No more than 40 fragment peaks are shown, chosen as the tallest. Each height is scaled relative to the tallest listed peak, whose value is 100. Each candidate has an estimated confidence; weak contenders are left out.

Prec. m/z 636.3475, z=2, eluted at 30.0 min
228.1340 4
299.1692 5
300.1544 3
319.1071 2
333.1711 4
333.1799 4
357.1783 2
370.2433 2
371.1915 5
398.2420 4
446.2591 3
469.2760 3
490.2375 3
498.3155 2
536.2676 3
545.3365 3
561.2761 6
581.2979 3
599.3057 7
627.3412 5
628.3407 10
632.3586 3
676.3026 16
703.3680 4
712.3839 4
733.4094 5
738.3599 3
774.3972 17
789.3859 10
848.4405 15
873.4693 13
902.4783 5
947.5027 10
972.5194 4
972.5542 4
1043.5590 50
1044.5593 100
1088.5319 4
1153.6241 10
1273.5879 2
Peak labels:
228.1340: b2
300.1544: internal-IGE
333.1799: y3
446.2591: y4
545.3365: y5
599.3057: internal-PVDTSV
627.3412: prec-H2O^2+
632.3586: y6
733.4094: y7
848.4405: y8
947.5027: y9
1044.5593: y10
Suggested sequence: QVPVDTSVIGEK
Probability correct: 0.99
Monoisotopic mass: 1270.6769 Da
From protein: Glutamate synthase [NADPH] large chain (gltB, A0A0H3CDU5)
Protein positions: 138-149
Likely co-fragmented peptide: LAGELLDASNNR, charge 2, m/z 636.83; its peaks: b4 371.1915, y4 490.2375, y5 561.2761, y6 676.3026, b7 712.3839, y7 789.3859, y10 1088.5319

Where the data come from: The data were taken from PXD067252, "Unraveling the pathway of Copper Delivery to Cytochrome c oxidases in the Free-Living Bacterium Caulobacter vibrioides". The sample comes from Caulobacter vibrioides NA1000. The study examines how Caulobacter vibrioides delivers copper to its aa3-type and cbb3-type cytochrome c oxidases, including the roles of the FixI ATPase, the PccA chaperone, CtaG and the outer membrane receptor TccA. Label-free proteomics compared whole-cell proteomes of wild type and Cu-trafficking or oxidase mutants, and of cells grown aerobically or microaerobically in PYE medium. Conditions of this sample: strain: NA1000; material: whole cells. The peptides result from digestion with trypsin. Mass spectrometer: timsTOF Pro.